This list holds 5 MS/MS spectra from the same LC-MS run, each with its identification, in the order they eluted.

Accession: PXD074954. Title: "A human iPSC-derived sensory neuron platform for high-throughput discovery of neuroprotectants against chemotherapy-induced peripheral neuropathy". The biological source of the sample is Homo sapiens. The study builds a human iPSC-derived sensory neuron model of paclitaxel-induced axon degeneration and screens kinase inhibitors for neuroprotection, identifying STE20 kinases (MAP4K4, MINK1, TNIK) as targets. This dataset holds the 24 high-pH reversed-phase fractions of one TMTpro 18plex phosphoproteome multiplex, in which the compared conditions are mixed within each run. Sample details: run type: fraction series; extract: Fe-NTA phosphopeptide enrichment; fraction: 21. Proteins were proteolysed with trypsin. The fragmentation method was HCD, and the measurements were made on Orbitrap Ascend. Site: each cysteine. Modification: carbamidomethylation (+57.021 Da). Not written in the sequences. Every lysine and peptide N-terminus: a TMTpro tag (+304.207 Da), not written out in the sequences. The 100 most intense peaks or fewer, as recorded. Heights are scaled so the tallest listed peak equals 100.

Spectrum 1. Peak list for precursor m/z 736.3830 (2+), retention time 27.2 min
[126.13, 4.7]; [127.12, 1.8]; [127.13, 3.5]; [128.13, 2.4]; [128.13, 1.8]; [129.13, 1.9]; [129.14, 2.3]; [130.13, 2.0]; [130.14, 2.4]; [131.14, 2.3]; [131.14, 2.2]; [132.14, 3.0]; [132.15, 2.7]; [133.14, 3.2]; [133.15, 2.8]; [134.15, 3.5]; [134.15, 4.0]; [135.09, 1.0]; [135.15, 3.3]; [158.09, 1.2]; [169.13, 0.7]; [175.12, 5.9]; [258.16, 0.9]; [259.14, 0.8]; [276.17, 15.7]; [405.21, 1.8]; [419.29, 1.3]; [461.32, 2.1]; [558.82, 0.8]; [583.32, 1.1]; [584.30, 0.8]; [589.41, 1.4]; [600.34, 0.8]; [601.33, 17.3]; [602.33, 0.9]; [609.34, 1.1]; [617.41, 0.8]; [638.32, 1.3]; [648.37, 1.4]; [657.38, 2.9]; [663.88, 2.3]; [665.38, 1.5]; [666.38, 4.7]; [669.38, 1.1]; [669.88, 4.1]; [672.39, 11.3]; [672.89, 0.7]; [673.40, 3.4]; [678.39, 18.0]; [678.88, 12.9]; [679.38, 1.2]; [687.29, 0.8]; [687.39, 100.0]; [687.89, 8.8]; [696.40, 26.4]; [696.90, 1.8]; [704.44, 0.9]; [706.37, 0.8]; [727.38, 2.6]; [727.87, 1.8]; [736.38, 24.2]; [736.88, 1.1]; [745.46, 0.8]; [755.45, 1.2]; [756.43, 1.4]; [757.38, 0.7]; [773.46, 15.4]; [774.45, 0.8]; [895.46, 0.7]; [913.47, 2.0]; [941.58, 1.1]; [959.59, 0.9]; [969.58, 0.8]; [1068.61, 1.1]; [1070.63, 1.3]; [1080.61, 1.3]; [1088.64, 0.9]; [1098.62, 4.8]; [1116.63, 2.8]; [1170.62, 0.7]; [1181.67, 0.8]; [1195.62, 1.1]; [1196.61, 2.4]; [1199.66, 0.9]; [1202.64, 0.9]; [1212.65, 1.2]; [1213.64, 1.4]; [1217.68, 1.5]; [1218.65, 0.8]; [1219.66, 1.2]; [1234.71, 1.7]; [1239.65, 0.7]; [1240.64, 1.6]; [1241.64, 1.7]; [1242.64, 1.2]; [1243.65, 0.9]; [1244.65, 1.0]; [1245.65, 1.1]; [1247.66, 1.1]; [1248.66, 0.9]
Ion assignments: 687.39 (p-H3PO4++), 736.38 (p++), 601.33 (y5), 276.17 (y2), 773.46 (b5-H3PO4), 687.89 (p-H3PO4++ 13C), 175.12 (y1), 1098.62 (b8-H3PO4), 126.13 (reporter), 134.15 (reporter), 134.15 (reporter), 127.13 (reporter), 135.15 (reporter), 133.14 (reporter), 132.14 (reporter), 133.15 (reporter), 132.15 (reporter), 727.38 (p-H2O++), 1196.61 (b8), 130.14 (reporter), 128.13 (reporter), 131.14 (reporter), 129.14 (reporter), 131.14 (reporter), 461.32 (b1), 130.13 (reporter), 913.47 (y9-H3PO4), 129.13 (reporter), 727.87 (p-NH3++), 127.12 (reporter), 405.21 (y3), 128.13 (reporter), 589.41 (a3), 158.09 (y1-NH3), 583.32 (y5-H2O), 736.88 (p++ 13C), 1199.66 (b9-H3PO4), 602.33 (y5 13C), 704.44 (b4), 258.16 (y2-H2O), 600.34 (b9-H3PO4++), 584.30 (y5-NH3), 969.58 (b7-H3PO4), 259.14 (y2-NH3), 617.41 (b3), 757.38 (y7-H3PO4)
Top hit: RGVSS(+79.97)PVETR - 95%

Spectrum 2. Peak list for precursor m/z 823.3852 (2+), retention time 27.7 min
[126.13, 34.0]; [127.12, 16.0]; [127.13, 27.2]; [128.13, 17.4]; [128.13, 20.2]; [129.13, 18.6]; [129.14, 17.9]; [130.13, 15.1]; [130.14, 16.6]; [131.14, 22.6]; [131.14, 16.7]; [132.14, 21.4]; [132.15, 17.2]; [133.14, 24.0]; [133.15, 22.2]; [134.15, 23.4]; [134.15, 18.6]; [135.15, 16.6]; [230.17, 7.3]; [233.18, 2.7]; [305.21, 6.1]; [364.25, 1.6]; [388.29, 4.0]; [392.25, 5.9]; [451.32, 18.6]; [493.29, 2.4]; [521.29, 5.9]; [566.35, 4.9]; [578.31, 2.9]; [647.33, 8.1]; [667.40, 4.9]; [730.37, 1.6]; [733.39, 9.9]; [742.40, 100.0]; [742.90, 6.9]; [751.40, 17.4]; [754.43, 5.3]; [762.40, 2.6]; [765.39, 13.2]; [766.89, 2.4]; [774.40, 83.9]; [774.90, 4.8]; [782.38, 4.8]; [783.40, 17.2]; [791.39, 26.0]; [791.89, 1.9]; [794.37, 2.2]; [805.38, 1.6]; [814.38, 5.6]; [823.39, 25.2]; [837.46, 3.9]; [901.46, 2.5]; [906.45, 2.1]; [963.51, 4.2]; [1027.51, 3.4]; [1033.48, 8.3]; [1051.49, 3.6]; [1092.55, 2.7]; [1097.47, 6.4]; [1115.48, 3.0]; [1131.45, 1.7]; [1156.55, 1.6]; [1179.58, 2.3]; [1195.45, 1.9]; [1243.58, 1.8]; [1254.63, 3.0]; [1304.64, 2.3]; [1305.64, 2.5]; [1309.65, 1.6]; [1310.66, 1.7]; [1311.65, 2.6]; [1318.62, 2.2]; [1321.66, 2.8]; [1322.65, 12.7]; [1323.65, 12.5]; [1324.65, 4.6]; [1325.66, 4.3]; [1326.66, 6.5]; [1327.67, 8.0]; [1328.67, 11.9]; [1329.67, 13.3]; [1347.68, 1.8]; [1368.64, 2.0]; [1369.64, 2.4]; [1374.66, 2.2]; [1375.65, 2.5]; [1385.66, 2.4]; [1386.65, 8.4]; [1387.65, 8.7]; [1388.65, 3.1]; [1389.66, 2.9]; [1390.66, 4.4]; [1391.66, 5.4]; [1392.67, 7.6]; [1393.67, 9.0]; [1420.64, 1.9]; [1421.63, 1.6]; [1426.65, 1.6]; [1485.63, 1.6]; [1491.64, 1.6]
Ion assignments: 774.40 (p-H3PO4++), 126.13 (reporter), 127.13 (reporter), 791.39 (p-CH4SO++), 823.39 (p++), 133.14 (reporter), 134.15 (reporter), 131.14 (reporter), 133.15 (reporter), 132.14 (reporter), 128.13 (reporter), 451.32 (y1), 129.13 (reporter), 134.15 (reporter), 129.14 (reporter), 128.13 (reporter), 132.15 (reporter), 131.14 (reporter), 135.15 (reporter), 130.14 (reporter), 127.12 (reporter), 130.13 (reporter), 647.33 (b4-H3PO4), 1097.47 (b8-H3PO4), 305.21 (tag ion), 521.29 (b2), 392.25 (b1), 814.38 (p-H2O++), 754.43 (y4), 566.35 (y2), 667.40 (y3), 774.90 (p-H3PO4++ 13C), 837.46 (y5-CH4SO), 1027.51 (y7-H3PO4), 578.31 (b3), 901.46 (y5), 493.29 (a2), 794.37 (b5-H3PO4), 791.89 (p-CH4SO++ 13C), 1195.45 (b8), 1131.45 (b8-CH4SO), 364.25 (a1), 1156.55 (y8-H3PO4)
Top hit: SEGS(+79.97)M(+15.99)STDK - 98%

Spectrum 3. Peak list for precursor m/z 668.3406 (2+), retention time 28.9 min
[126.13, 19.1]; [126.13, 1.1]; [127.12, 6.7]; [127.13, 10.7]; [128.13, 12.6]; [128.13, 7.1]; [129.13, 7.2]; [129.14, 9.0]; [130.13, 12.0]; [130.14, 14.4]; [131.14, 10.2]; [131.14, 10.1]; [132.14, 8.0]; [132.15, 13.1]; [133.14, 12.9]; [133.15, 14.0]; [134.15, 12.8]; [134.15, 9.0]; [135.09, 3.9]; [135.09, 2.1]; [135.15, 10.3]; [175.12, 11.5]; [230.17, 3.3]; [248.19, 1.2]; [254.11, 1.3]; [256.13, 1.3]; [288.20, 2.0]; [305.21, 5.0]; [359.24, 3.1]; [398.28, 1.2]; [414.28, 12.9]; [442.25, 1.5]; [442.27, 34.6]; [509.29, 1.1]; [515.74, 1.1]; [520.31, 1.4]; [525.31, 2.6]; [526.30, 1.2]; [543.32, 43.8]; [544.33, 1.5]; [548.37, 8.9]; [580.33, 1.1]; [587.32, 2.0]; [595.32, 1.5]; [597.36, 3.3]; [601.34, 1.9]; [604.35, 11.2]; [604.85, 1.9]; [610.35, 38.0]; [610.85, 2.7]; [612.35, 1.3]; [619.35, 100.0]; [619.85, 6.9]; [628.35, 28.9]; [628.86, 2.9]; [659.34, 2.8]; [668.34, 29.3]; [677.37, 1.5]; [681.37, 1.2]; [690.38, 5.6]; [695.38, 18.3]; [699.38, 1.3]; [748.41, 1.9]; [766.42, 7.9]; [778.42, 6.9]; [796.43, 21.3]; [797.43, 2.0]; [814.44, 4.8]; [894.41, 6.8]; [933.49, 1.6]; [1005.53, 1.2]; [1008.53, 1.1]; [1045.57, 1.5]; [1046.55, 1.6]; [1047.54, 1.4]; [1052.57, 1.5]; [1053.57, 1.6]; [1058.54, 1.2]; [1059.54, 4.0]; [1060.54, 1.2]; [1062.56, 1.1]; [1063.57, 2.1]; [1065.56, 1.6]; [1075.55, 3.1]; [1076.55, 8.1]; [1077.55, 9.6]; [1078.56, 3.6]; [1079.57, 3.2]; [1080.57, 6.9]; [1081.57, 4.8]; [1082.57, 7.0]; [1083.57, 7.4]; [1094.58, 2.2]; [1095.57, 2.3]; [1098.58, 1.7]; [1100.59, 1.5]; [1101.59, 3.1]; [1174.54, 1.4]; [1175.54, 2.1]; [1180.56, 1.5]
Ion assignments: 619.35 (p-H3PO4++), 543.32 (y5), 442.27 (b1), 668.34 (p++), 796.43 (y8-H3PO4), 126.13 (reporter), 695.38 (b4-H3PO4), 130.14 (reporter), 133.15 (reporter), 132.15 (reporter), 133.14 (reporter), 414.28 (a1), 134.15 (reporter), 128.13 (reporter), 130.13 (reporter), 175.12 (y1), 127.13 (reporter), 135.15 (reporter), 131.14 (reporter), 131.14 (reporter), 129.14 (reporter), 134.15 (reporter), 132.14 (reporter), 129.13 (reporter), 128.13 (reporter), 619.85 (p-H3PO4++ 13C), 894.41 (y8), 127.12 (reporter), 305.21 (tag ion), 359.24 (y3), 659.34 (p-H2O++), 525.31 (y5-H2O), 797.43 (y8-H3PO4 13C), 288.20 (y2), 544.33 (y5 13C), 256.13 (int. PSA), 612.35 (y6-H3PO4), 699.38 (y7-H3PO4), 526.30 (y5-NH3), 515.74 (b7-H2O++), 126.13 (reporter)
Top hit: HPSS(+79.97)PSALR - 98%

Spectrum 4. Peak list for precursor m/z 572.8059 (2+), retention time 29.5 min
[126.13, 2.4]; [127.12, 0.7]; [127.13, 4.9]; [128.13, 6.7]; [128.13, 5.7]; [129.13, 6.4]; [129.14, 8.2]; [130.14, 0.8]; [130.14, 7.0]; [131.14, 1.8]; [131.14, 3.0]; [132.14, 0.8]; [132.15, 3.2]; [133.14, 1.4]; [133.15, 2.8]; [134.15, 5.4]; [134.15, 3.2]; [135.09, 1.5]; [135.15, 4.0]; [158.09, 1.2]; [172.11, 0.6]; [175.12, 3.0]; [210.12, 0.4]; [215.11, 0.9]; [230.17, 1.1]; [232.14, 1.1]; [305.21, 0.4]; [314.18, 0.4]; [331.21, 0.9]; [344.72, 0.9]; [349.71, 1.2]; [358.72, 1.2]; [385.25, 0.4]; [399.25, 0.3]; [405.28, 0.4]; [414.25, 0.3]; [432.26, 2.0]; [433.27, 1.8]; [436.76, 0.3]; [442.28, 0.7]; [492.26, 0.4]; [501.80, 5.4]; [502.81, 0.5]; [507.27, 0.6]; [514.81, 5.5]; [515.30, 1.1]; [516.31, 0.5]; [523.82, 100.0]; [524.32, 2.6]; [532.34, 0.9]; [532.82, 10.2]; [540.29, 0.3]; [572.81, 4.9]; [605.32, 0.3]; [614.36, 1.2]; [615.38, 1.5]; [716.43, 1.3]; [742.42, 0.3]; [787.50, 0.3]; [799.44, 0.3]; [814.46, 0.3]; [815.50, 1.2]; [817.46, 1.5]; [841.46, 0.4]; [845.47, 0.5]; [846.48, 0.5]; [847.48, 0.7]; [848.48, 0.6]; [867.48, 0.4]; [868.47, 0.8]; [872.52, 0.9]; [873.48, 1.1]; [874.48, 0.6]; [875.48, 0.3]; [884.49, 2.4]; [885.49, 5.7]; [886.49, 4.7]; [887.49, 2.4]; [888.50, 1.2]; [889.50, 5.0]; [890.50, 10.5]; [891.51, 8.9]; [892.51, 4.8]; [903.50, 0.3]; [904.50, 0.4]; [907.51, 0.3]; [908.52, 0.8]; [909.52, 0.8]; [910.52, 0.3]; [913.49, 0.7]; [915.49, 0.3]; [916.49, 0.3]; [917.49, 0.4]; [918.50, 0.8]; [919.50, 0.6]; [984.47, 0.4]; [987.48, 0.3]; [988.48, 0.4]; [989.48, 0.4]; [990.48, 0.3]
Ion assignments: 523.82 (p-H3PO4++), 129.14 (reporter), 130.14 (reporter), 128.13 (reporter), 129.13 (reporter), 128.13 (reporter), 134.15 (reporter), 572.81 (p++), 127.13 (reporter), 135.15 (reporter), 132.15 (reporter), 134.15 (reporter), 131.14 (reporter), 175.12 (y1), 133.15 (reporter), 524.32 (p-H3PO4++ 13C), 126.13 (reporter), 432.26 (y4), 433.27 (b1), 131.14 (reporter), 615.38 (b3-H3PO4), 133.14 (reporter), 716.43 (b4-H3PO4), 815.50 (b5-H3PO4), 158.09 (y1-NH3), 614.36 (y6-H3PO4), 515.30 (y5-H3PO4), 232.14 (y2), 215.11 (y2-NH3), 331.21 (y3), 872.52 (b6-H3PO4), 532.34 (b2), 130.14 (reporter), 132.14 (reporter), 913.49 (b5), 127.12 (reporter), 305.21 (tag ion), 314.18 (y3-NH3), 405.28 (a1), 414.25 (y4-H2O)
Top hit: QVT(+79.97)TVGR - 98%

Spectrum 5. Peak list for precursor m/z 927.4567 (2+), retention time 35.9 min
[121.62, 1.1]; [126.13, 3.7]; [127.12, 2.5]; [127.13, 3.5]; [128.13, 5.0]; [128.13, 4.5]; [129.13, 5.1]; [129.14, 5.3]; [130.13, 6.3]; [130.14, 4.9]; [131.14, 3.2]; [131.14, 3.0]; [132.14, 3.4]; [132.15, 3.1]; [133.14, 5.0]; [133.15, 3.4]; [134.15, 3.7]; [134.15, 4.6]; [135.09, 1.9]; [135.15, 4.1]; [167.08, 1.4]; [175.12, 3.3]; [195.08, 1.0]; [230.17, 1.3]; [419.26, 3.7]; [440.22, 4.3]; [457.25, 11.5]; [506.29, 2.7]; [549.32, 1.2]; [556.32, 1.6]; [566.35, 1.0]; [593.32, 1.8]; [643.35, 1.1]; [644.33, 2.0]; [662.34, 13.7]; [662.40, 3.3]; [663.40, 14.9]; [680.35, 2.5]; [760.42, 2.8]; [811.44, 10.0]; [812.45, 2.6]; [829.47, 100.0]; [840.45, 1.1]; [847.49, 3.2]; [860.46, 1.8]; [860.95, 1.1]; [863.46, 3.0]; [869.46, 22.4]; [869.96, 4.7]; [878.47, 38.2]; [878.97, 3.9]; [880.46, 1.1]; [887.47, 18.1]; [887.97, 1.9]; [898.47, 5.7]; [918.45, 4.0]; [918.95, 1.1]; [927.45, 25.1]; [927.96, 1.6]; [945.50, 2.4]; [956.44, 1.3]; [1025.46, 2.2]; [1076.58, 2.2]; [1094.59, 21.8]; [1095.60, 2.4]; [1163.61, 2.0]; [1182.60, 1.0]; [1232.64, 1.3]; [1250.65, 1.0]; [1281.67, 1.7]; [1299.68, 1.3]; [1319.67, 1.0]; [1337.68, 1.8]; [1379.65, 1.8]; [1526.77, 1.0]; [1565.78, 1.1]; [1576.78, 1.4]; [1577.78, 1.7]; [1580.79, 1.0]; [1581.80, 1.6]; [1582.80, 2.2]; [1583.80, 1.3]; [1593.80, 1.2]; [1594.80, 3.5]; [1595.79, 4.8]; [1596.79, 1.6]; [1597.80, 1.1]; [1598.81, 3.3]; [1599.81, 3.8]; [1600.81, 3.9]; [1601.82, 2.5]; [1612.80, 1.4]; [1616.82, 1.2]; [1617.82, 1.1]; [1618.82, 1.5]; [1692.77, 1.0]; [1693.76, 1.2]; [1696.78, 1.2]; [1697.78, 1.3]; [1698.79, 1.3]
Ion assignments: 878.47 (p-H3PO4++), 927.45 (p++), 1094.59 (y11), 662.34 (b4-H3PO4), 457.25 (y4), 811.44 (y8), 130.13 (reporter), 898.47 (y9), 129.14 (reporter), 129.13 (reporter), 133.14 (reporter), 128.13 (reporter), 130.14 (reporter), 134.15 (reporter), 128.13 (reporter), 440.22 (y4-NH3), 135.15 (reporter), 918.45 (p-H2O++), 878.97 (p-H3PO4++ 13C), 126.13 (reporter), 419.26 (b1), 134.15 (reporter), 127.13 (reporter), 133.15 (reporter), 132.14 (reporter), 175.12 (y1), 131.14 (reporter), 132.15 (reporter), 131.14 (reporter), 506.29 (b2), 812.45 (y8 13C), 127.12 (reporter), 1095.60 (y11 13C), 945.50 (b7-H3PO4), 1025.46 (b7-H2O), 1076.58 (y11-H2O), 1163.61 (y12-H3PO4), 593.32 (b3), 1337.68 (y14-H3PO4), 1379.65 (b11-H2O), 556.32 (y5), 927.96 (p++ 13C), 956.44 (b6), 1299.68 (b11-H3PO4), 643.35 (y6), 880.46 (y9-H2O), 918.95 (p-H2O++ 13C), 1250.65 (y13-H3PO4)
Top hit: NSSS(+79.97)PVSPASVPGQR - 99%